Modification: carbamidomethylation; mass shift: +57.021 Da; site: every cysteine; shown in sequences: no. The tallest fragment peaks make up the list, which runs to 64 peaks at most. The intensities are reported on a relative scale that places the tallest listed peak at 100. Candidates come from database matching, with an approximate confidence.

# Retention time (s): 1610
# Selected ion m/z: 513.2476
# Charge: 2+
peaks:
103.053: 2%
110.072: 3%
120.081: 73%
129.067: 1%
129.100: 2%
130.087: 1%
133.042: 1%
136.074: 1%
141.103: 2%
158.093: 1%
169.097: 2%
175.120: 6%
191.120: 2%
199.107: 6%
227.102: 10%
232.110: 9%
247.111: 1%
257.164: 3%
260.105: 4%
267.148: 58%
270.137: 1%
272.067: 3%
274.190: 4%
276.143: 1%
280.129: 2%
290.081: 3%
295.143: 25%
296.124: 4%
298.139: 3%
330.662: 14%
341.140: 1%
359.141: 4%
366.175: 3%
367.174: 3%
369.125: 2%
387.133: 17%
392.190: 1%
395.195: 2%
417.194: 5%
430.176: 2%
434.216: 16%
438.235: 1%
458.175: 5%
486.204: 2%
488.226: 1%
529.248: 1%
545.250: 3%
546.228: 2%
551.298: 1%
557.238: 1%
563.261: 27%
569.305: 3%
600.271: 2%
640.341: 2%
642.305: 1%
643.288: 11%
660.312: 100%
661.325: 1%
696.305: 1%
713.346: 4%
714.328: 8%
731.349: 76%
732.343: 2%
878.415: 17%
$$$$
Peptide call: FFAPECVR
Posterior probability: 99%
Mods: only the fixed ones | Chemical formula: C47H68N12O12S | Calculated monoisotopic mass: 1024.4800 Da | Matched intensity: 90% | Cleavages seen: 7 of 7 | From protein: PDZ and LIM domain 5 (PDLIM5, A0A5F9CH65) | Location: 565-572 | Order not shown by the fragments: none
Matched peaks: 120.081: F immonium | 133.042: C(cam) immonium | 141.103: int(AP-CO) | 158.093: y1-NH3+ | 169.097: int(AP) | 175.120: y1+ | 199.107: int(PE-CO) | 227.102: int(PE) | 232.110: int(CV-CO) | 257.164: y2-NH3+ | 260.105: int(CV) | 267.148: a2+ | 272.067: int(EC-H2O) | 274.190: y2+ | 280.129: int(APE-H2O) | 290.081: int(EC) | 295.143: b2+ | 298.139: int(APE) | 330.662: y5++ | 366.175: b3+ | 369.125: int(PEC-H2O) | 387.133: int(PEC) | 417.194: y3-NH3+ | 434.216: y3+ | 486.204: int(PECV) | 545.250: y4-H2O+ | 546.228: y4-NH3+ | 563.261: y4+ | 642.305: y5-H2O+ | 643.288: y5-NH3+ | 660.312: y5+ | 713.346: y6-H2O+ | 714.328: y6-NH3+ | 731.349: y6+ | 878.415: y7+

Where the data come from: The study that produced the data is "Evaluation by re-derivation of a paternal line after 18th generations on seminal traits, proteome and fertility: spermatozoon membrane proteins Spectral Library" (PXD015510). The material is from Oryctolagus cuniculus cuniculus. Pooled sperm membrane protein extracts resolved by 1D SDS-PAGE, 5 gel slices in-gel trypsin digested; nanoLC C18 30-min gradient on TripleTOF 5600, data-dependent acquisition for SWATH spectral library. Conditions of this sample: strain: paternal line R; material: spermatozoa. Protease used: trypsin. Acquisition instrument: TripleTOF 5600.